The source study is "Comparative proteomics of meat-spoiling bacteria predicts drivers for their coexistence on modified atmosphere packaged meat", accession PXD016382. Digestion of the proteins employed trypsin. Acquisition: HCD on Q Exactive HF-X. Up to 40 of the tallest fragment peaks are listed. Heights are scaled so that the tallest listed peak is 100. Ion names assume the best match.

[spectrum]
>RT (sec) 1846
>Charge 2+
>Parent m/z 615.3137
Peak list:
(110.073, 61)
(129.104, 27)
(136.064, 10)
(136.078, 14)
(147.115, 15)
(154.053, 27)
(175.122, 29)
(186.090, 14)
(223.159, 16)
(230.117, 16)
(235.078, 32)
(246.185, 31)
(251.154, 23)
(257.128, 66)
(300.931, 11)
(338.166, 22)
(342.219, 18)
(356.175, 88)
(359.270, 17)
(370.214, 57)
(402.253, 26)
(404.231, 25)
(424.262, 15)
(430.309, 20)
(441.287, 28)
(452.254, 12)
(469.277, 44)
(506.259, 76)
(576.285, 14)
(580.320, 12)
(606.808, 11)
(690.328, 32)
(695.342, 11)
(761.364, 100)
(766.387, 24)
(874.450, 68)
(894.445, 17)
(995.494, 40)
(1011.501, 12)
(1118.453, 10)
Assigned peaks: 110.07: immonium H, 175.12: y1, 186.09: int. AN, 223.16: int. HL-CO, 230.12: int. TQ, 251.15: int. HL, 338.17: b3-H2O, 356.18: b3, 404.23: y3, 506.26: y9²⁺, 576.29: y5, 690.33: y6, 761.36: y7, 874.45: y8
Candidate: AFHLANGDTQR - 99%
Modifications: none | Molecular formula: C52H80N18O17 | Monoisotopic mass: 1228.5949 Da | Mass error: +14.6 ppm | Intensity explained: 49% | Protein: Probable glycine dehydrogenase (decarboxylating) subunit 2 (gcvPB, A0A2X0QD22) | Residues: 153-163 | Species: Brochothrix thermosphacta | Order not fixed by the main ion series: A1-F2, G7-D8, T9-Q10
Further peaks fit a co-eluting peptide: SM[Oxidation]TQADIYER (2+), giving 235.08: b2, 580.32: y4, 695.34: y5, 766.39: y6, 894.45: y7, 995.49: y8